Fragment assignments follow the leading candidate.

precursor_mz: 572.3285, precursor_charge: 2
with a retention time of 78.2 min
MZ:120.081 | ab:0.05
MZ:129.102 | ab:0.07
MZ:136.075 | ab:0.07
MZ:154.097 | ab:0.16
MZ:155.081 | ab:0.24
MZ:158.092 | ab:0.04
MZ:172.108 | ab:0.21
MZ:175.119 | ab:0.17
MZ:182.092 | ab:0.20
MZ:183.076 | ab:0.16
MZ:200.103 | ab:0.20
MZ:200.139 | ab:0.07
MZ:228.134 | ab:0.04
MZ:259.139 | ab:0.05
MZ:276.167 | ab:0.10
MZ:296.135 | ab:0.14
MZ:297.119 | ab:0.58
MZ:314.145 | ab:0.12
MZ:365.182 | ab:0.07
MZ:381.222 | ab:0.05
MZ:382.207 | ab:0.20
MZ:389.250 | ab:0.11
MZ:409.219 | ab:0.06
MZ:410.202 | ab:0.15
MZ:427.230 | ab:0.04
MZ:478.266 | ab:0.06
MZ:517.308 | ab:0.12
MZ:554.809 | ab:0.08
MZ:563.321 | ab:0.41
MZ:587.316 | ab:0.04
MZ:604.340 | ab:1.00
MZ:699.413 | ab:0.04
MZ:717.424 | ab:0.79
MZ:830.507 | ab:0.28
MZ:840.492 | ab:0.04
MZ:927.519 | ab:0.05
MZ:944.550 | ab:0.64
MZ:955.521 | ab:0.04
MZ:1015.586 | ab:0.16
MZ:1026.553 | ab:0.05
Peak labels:
- y_1 +R, 175.12
- y_2 +T, 276.17
- y_3 +L, 389.25
- y_4 +Q, 517.31
- y_5 +S, 604.34
- y_6 +L, 717.42
- y_7 +L, 830.51
- y_8 +N, 944.55
- y_9 +A, 1015.59
- b_2 +QA, 200.10
- b_3 +N, 314.15
- b_4 +L, 427.23
- y_1-NH3, 158.09
- y_2-NH3, 259.14
- y_5-NH3, 587.32
- y_6-H2O, 699.41
- y_8-NH3, 927.52
- b_2-H2O, 182.09
- b_2-NH3, 183.08
- b_3-H2O, 296.14
- b_3-NH3, 297.12
- b_4-H2O, 409.22
- b_4-NH3, 410.20
- a_2, 172.11
- prec-H2O^2, 563.32
- internal NL-CO, 200.14
- internal NL, 228.13
Potential peptides:
  QANLLSQLTR - firm, 99%
Modifications: none | Chemical formula: C48H86N16O16 | Mass error: +1.5 ppm | Matched intensity: 84% | Bond coverage: 9 of 9 | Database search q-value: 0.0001 | Source protein: dynamin GTPase (AXG93_1838s1110, A0A176WGT2) | Location: 840-849 | Protein's organism: Marchantia polymorpha | Residues whose order the peaks leave open: none

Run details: Material from Marchantia polymorpha was analysed. Digestion enzyme: trypsin. The fragmentation method was HCD, and the measurements were made on Orbitrap Exploris 480.